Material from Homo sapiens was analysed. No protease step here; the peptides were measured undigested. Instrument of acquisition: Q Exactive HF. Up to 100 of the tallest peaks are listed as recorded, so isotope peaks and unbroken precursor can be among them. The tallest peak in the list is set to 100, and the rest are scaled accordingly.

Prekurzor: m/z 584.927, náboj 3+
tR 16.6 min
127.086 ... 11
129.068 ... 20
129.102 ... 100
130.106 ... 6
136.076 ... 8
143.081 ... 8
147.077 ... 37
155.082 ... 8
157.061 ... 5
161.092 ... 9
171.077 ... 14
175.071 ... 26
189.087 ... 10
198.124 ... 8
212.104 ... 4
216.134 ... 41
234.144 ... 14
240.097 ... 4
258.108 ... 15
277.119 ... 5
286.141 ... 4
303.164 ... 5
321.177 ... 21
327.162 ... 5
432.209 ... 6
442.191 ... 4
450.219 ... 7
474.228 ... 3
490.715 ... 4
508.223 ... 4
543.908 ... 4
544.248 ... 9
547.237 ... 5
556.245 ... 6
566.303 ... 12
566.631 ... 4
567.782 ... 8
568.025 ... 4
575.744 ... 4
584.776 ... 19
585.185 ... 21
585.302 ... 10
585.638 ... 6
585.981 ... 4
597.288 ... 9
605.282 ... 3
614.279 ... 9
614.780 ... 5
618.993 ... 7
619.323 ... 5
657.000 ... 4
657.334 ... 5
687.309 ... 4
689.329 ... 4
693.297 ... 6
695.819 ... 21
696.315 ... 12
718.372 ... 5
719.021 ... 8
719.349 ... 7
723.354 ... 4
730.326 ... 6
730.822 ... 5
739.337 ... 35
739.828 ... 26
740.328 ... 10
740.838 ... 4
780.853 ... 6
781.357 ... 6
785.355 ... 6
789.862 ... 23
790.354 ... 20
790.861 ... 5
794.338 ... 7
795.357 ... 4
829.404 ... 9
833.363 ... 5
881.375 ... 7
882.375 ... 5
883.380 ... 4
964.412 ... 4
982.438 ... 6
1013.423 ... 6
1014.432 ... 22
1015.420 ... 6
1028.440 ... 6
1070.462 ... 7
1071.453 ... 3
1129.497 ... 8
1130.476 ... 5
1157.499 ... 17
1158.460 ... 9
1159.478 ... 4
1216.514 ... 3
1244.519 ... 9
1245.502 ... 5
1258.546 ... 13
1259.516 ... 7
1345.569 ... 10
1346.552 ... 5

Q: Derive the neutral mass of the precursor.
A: 1751.759 Da. Working: subtract the proton mass 1.00728 from the m/z, then multiply by 3.

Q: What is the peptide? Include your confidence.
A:
1. SSTSYNRGDSTFESKS (0.99)

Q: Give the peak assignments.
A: 136.076 (immonium Y) | 147.077 (a(2)) | 157.061 (b(2)-H2O) | 161.092 (y(3)²⁺) | 175.071 (b(2)) | 216.134 (y(2)-H2O) | 234.144 (y(2)) | 258.108 (b(3)-H2O) | 303.164 (y(3)-H2O) | 321.177 (y(3)) | 432.209 (y(4)-H2O) | 442.191 (y(8)-NH3²⁺) | 450.219 (y(4)) | 508.223 (b(5)-H2O) | 597.288 (y(5)) | 605.282 (y(11)-H2O²⁺) | 614.279 (y(11)²⁺) | 614.780 (y(11)²⁺ iso1) | 687.309 (y(12)-NH3²⁺) | 695.819 (y(12)²⁺) | 696.315 (y(12)²⁺ iso1) | 730.326 (y(13)-H2O²⁺) | 730.822 (y(13)-H2O²⁺ iso1) | 739.337 (y(13)²⁺) | 739.828 (y(13)²⁺ iso1) | 740.328 (y(13)²⁺ iso2) | 740.838 (y(13)²⁺ iso3) | 780.853 (y(14)-H2O²⁺) | 781.357 (y(14)-H2O²⁺ iso1) | 785.355 (y(7)) | 789.862 (y(14)²⁺) | 790.354 (y(14)²⁺ iso1) | 790.861 (y(14)²⁺ iso2) | 833.363 (y(15)²⁺)

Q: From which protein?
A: Fibrinogen alpha chain (FGA, P02671), residues 585 to 600.

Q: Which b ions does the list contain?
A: b2.